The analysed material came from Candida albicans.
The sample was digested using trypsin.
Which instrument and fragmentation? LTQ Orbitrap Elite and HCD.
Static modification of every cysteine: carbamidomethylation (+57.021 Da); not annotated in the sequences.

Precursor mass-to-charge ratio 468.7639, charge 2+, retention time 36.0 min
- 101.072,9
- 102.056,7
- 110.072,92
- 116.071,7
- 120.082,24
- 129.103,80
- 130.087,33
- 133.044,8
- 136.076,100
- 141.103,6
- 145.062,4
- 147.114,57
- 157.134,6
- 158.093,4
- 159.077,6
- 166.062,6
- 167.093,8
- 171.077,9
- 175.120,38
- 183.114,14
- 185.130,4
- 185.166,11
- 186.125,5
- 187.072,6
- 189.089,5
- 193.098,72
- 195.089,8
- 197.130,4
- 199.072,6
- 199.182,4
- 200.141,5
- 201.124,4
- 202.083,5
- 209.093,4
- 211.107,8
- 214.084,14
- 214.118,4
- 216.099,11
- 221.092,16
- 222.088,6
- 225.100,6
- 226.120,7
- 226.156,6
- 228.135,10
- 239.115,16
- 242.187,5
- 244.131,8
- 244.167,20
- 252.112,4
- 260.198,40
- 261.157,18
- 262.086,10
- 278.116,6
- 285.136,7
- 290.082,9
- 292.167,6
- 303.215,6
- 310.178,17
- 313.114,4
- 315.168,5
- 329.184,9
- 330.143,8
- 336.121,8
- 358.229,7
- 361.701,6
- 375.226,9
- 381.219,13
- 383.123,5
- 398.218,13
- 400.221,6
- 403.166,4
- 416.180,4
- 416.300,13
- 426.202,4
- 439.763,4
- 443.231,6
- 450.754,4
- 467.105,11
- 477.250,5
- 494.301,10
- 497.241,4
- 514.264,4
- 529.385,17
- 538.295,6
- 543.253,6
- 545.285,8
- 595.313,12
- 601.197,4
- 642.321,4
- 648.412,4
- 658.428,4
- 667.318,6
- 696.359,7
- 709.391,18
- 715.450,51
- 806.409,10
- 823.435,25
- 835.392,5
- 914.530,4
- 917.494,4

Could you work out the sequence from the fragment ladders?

Precursor (2+) at m/z 468.7639: neutral mass 935.513 Da.

We read the y series from the C-terminus, starting from water plus a proton (19.018):
y1 147.114: +128.096 = K
y2 310.178: +163.064 = Y
y3 381.219: +71.041 = A
y4 494.301: +113.082 = L/I
y6 709.391: +215.090 = a gap that fits N + T, or Q + S (order open)
y7 823.435: +114.044 = N
Going from the last y ion to the whole peptide (MH+): 113.09 = L/I

b ions read from the N-terminal end; the starting point is a proton (1.007):
b2 228.135: +227.128 = a gap that fits A + R, or L/I + N, or Q + V (order open)
b3 315.168: +87.033 = S
b4 443.231: +128.063 = Q

Peptide match INSQLAYK; calc. mass 935.508 Da. Caveat: nothing in these steps tells L from I.

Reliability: 0.99
Explained peaks:
101.07 imm Q
129.10 y1-H2O
130.09 y1-NH3
136.08 imm Y
147.11 y1
200.14 a2
211.11 b2-NH3
228.14 b2
292.17 y2-H2O
310.18 y2
315.17 b3
329.18 SQL internal
330.14 NSQ internal
381.22 y3
400.22 SQLA internal
426.20 b4-NH3
443.23 b4
494.30 y4
709.39 y6
806.41 y7-NH3
823.44 y7